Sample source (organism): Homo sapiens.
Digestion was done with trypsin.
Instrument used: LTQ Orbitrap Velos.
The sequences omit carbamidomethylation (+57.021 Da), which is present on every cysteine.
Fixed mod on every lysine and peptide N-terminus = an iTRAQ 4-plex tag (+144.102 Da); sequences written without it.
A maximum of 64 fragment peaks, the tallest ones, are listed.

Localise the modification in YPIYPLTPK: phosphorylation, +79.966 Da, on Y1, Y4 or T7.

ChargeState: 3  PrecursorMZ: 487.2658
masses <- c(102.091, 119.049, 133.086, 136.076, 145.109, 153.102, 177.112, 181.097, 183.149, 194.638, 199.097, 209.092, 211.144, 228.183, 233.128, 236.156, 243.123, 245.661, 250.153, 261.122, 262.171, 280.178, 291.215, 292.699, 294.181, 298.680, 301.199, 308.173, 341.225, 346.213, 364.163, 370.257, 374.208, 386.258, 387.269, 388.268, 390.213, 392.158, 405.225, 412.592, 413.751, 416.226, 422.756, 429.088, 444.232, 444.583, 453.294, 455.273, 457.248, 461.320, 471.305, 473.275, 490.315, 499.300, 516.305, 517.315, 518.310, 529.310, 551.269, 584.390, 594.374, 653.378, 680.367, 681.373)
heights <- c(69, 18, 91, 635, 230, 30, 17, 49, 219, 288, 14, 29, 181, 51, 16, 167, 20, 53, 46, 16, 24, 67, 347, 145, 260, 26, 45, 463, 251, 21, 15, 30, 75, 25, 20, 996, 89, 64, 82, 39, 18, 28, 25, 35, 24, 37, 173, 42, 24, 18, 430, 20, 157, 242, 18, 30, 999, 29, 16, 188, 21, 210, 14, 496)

For y5^2+ at 390.213 and b4 at 681.373, T7 gives a match and placement on Y4 gives none. What is seen for b1 at 308.173, b3 at 518.310 and b4 at 681.373 fits T7 and does not fit Y1. YPIYPLT[Phospho]PK, with T7 as the site.

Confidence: 0.99
Fragment annotation:
  136.076 immonium Y
  145.109 tag ion
  183.149 PI-CO internal
  194.638 y2^2+
  211.144 PI internal
  233.128 YP-CO internal
  236.156 y3-H3PO4^2+
  261.122 YP internal
  280.178 a1
  291.215 y1
  292.699 y4-H3PO4^2+
  308.173 b1
  341.225 y5-H3PO4^2+
  370.257 y2-H2O
  374.208 PIY internal
  388.268 y2
  390.213 y5^2+
  392.158 PLT[Phospho] internal
  405.225 b2
  422.756 y6-H3PO4^2+
  471.305 y3-H3PO4
  490.315 a3
  518.310 b3
  551.269 y3-H2O
  584.390 y4-H3PO4
  653.378 a4
  681.373 b4